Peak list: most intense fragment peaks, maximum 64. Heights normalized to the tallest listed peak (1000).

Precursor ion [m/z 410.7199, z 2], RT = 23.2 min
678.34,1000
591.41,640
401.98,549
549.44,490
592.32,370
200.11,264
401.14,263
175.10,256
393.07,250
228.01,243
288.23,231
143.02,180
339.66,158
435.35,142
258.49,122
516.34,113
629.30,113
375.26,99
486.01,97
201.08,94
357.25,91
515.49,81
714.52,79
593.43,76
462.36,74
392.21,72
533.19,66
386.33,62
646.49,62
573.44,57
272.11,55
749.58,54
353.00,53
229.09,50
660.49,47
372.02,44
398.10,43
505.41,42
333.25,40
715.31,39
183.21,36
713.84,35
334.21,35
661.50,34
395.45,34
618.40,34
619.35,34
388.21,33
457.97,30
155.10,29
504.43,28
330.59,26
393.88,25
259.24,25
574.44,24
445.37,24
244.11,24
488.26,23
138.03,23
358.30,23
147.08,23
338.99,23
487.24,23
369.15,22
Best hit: AAENFLR (0.99)
Mods: none
Precursor error: +1.6 ppm
Explained intensity: 45%
Measured neutral mass: 819.425 Da
Order not shown by the fragments: none
Assignments:
143.02	b2
175.10	y1
244.11	a3
272.11	b3
288.23	y2
339.66	y5^2
369.15	b4-NH3
375.26	y6^2
401.98	precursor-H2O^2
435.35	y3
533.19	b5
549.44	y4
629.30	b6-NH3
678.34	y5

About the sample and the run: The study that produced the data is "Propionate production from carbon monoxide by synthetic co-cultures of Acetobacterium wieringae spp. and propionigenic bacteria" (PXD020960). The study covers Acetobacterium wieringae and Anaerotignum neopropionicum DSM 3847. Experimental condition: strain: Acetobacterium wieringae strain JM + Anaerotignum neopropionicum DSM 3847; material: cell pellet; treatment: carbon monoxide with 20 mM acetate; medium: basal medium with 1 mM formate, 0.1 g/L yeast extract, 20 mM acetate, CO/N2/CO2 (50:30:20) headspace; time: day 15; extract: SDS lysate, in-gel trypsin digest; fraction: gel slice 3. Digestion protease: trypsin. Acquisition: CID on LTQ Orbitrap. Fragment tolerance: 0.5 m/z.